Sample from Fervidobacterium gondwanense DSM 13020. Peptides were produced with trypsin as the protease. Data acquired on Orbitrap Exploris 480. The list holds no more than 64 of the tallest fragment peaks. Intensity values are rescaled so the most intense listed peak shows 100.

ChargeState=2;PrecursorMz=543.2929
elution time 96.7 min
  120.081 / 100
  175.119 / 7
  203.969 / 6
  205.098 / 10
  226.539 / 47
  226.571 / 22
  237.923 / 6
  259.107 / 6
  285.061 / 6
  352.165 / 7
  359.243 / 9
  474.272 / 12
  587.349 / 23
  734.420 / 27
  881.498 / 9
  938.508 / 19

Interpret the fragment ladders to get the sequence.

At charge 2+, a precursor m/z of 543.2929 gives a neutral mass of 1084.571 Da.

Stepping through the y ions from the C-terminus, beginning from water plus a proton (19.018):
y1 175.119: +156.101 = R
y3 359.243: +184.124 = maybe A + L/I; order not shown
y4 474.272: +115.029 = D
y5 587.349: +113.077 = L/I
y6 734.420: +147.071 = F
y7 881.498: +147.078 = F
y8 938.508: +57.010 = G
From the end of the y ladder to the whole peptide (MH+): 147.07 = F

b ladder, starting at 1.007 for a proton, read from the N-terminus:
b2 205.098: +204.091 = maybe F + G; order not shown
b3 352.165: +147.067 = F

Sequence with mass gaps: FGFFLD<gap 184.124>R. I and L are not distinguished.

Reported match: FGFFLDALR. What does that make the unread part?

184.124 = AL (calculated 184.121)
Its calculated mass is 1084.571 Da, and the precursor gives 1084.571.

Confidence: 0.99
Interpreted peaks: 120.081: immonium F; 175.119: y1; 205.098: b2; 352.165: b3; 359.243: y3; 474.272: y4; 587.349: y5; 734.420: y6; 881.498: y7; 938.508: y8